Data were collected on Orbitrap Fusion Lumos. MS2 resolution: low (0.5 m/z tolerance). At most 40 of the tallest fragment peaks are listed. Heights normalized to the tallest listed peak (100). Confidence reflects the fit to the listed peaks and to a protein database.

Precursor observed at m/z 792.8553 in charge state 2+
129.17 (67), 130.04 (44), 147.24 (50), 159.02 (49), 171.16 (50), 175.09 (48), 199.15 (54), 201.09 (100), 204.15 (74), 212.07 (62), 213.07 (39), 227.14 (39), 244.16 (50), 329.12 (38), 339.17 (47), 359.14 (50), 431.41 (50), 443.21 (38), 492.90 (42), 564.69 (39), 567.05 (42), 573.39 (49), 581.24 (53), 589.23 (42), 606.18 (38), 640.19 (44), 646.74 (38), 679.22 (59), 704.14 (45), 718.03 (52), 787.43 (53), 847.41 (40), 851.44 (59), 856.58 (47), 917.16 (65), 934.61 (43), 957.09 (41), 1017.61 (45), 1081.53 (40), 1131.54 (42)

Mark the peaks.
- 147.24: y_1 +K
- 204.15: y_2 +G
- 431.41: y_5 +GGL
- 589.23: y_7 +SA
- 704.14: y_8 +D
- 851.44: y_9 +M(+15.99)
- 573.39: y_11++ +M(+15.99)F
- 129.17: y_1-H2O
- 201.09: a_2

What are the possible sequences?
1. DIPNM(+15.99)FM(+15.99)DSAGGLGK (firm, 99%)

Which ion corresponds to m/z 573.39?
It is y_11++ at m/z 573.39: the last 11 residues (MFMDSAGGLGK), charge 2+.

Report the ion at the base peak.
Peak at m/z 201.09, assigned a_2: the first 2 residues (DI), charge 1+, minus CO.